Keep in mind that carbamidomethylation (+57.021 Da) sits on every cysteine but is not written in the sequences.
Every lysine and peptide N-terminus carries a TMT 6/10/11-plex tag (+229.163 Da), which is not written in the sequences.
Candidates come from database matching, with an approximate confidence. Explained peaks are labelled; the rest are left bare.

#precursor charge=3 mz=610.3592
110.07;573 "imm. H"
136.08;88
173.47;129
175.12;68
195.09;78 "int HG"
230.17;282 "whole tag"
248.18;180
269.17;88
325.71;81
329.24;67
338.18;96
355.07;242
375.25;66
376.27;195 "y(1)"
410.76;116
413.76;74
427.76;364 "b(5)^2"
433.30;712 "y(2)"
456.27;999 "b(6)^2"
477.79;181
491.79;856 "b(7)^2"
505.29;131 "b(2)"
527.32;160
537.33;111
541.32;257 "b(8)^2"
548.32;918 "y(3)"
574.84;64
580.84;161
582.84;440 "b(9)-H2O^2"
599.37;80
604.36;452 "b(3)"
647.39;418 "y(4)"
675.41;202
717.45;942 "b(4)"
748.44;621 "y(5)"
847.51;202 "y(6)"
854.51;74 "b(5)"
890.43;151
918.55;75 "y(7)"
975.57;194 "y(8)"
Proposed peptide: QFVLHGAVTVN[Deamidated]GK (prob. 99%)
Modified residues: deamidation on N11 | Calculated monoisotopic mass: 1828.0613 Da | Matched intensity: 79% | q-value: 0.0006 | Species: Chaetomium thermophilum

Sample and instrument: Derived from Thermochaetoides thermophila. Experimental condition: strain: CGMCC 3.17990; material: mycelium; medium: CCM medium; time: 3 days growth; temperature: 30, 50 and 55 °C mixed in one TMT set; fraction: 14. Proteins were cut into peptides with trypsin. Instrument = Q Exactive Plus; fragmentation = HCD.